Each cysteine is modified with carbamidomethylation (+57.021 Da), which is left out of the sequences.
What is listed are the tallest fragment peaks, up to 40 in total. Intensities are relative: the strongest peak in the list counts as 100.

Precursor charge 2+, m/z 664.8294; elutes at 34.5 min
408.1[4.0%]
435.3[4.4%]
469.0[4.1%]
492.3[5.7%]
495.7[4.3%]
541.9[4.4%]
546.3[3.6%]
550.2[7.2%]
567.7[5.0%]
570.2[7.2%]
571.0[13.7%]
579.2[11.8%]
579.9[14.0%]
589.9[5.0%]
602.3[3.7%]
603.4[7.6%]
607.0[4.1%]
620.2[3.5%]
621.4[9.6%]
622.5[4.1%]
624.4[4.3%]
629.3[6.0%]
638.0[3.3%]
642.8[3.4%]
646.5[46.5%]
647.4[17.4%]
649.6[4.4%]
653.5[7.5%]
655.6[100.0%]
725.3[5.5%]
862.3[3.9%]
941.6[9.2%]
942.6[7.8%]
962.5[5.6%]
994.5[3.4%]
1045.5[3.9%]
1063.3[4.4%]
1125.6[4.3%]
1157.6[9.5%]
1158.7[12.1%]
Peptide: GLSEDTTEETLK[+6.0201]
Confidence in the match: toss-up
Measured neutral mass: 1327.644 Da
Peaks accounted for: y10 at 1158.7; y10²⁺ at 579.9; b6 at 603.4; b9 at 962.5; y10-H2O²⁺ at 571.0; b10-H2O at 1045.5; p-H2O²⁺ at 655.6

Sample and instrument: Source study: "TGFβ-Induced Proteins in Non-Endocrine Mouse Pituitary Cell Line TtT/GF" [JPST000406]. Species sampled: Mus musculus. Recorded for this sample: strain: TtT/GF; material: cultured cells; silac mix: vehicle (light) and SB431542 TGFβ receptor I inhibitor (heavy); fraction: fraction 2. Peptides were produced with trypsin as the protease. The experiment used LTQ Orbitrap as its mass spectrometer. Fragment m/z values are accurate only to about 0.5.